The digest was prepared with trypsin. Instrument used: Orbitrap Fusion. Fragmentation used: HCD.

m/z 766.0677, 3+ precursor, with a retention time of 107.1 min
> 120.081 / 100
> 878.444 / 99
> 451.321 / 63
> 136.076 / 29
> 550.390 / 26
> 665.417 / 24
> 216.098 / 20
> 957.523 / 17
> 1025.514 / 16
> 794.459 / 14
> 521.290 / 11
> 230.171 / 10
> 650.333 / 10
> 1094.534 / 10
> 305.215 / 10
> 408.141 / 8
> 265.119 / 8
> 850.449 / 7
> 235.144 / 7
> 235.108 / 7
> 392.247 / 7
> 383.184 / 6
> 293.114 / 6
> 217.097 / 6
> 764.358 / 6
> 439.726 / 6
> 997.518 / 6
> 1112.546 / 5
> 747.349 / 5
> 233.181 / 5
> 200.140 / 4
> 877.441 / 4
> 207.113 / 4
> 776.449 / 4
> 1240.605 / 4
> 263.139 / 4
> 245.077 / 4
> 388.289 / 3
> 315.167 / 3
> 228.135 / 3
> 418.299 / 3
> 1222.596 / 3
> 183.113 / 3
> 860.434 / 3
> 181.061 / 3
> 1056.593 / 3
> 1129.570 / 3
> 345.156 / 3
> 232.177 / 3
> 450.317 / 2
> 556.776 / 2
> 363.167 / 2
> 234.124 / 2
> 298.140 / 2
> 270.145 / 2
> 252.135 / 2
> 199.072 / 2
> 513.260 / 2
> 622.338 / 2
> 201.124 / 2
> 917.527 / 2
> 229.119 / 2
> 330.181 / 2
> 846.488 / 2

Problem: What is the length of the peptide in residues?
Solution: Residues: 14.

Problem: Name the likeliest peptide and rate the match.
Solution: (tmtpro)-SEEDLFSQVYEDVK(tmtpro) (high)

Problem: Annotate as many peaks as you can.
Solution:
120.081 → imm. F
136.076 → imm. Y
200.140 → internal QV-CO
201.124 → internal DL-CO
207.113 → internal FS-CO
216.098 → internal SQ
217.097 → internal FS-H2O
228.135 → internal QV
229.119 → internal DL
235.108 → internal FS
235.144 → internal VY-CO
245.077 → internal ED
263.139 → internal VY
265.119 → internal YE-CO
293.114 → internal YE
305.215 → tag ion
315.167 → internal SQV
345.156 → internal FSQ-H2O
363.167 → internal FSQ
392.247 → b1
408.141 → internal YED
451.321 → y1
521.290 → b2
550.390 → y2
622.338 → a3
650.333 → b3
665.417 → y3
747.349 → b4-H2O
776.449 → y4-H2O
794.459 → y4
850.449 → a5
860.434 → b5-H2O
878.444 → b5
957.523 → y5
997.518 → a6
1025.514 → b6
1056.593 → y6
1094.534 → b7-H2O
1112.546 → b7
1222.596 → b8-H2O
1240.605 → b8

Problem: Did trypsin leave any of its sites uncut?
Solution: Count: 0.

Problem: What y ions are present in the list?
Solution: y1, y2, y3, y4, y5 and y6.